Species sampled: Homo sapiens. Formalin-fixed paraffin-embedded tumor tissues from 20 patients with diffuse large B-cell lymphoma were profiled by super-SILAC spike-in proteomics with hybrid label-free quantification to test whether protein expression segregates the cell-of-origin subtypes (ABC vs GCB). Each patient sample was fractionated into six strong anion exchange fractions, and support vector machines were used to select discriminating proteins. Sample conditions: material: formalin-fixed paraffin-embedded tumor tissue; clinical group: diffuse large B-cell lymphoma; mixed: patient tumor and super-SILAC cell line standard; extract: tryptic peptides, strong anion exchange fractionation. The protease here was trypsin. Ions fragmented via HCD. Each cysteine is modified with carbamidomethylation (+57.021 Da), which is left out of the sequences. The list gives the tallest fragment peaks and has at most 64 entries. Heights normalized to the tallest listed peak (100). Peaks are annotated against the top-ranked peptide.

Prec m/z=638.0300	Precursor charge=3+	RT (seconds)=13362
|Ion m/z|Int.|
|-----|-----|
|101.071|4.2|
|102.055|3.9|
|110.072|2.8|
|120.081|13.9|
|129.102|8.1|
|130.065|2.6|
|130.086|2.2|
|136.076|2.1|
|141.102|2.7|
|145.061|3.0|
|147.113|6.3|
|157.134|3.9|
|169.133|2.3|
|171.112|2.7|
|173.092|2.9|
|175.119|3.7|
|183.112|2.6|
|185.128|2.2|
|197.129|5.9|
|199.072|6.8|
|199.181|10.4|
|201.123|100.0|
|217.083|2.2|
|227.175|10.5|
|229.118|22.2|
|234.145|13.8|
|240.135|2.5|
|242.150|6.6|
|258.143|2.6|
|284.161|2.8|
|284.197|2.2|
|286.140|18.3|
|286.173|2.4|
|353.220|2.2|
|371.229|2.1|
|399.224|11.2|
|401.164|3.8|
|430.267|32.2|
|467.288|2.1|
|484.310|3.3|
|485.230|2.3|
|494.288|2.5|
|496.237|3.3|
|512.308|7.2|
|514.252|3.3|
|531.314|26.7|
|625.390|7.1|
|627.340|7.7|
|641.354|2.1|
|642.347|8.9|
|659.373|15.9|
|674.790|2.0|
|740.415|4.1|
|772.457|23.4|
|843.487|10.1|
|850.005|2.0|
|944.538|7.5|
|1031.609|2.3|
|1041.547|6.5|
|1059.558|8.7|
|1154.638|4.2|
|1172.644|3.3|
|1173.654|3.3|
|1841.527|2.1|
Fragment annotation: 147.113 = y1 | 234.145 = y2 | 430.267 = y4 | 531.314 = y5 | 659.373 = y6 | 772.457 = y7 | 843.487 = y8 | 944.538 = y9 | 1059.558 = y10 | 1172.644 = y11 | 229.118 = b2 | 401.164 = b4 | 514.252 = b5 | 627.340 = b6 | 740.415 = b7 | 129.102 = y1-H2O | 130.086 = y1-NH3 | 641.354 = y6-H2O | 642.347 = y6-NH3 | 1041.547 = y10-H2O | 1154.638 = y11-H2O | 496.237 = b5-H2O | 201.123 = a2 | 157.134 = int(AL-CO) | 169.133 = int(PV-CO) | 171.112 = int(GI) | 173.092 = int(TA) | 185.128 = int(AL) | 197.129 = int(PV) | 199.072 = int(DT-H2O) | 199.181 = int(IL-CO) | 217.083 = int(DT) | 227.175 = int(IL) | 242.150 = int(LQ) | 284.161 = int(PVS) | 284.197 = int(GIL) | 286.140 = int(LN(deam)G) | 399.224 = int(LN(deam)GI) | 101.071 = imm(Q) | 1173.654 = y11 iso1
ID: DLN(deam)GILLLDTALQTPVSK (secure, 99%)
Mods: deamidation on N3
Chemical formula: C85H146N20O29
Monoisotopic mass: 1911.0565 Da
Intensity explained: 84%
Bond coverage: 14 of 17
Protein match: Dual E2 ubiquitin-conjugating enzyme/E3 ubiquitin-protein ligase BIRC6 (BIRC6, Q9NR09)
Measured neutral mass: 1911.068 Da
Residues the ladder does not order: D1-L2, N3-G4, P15-V16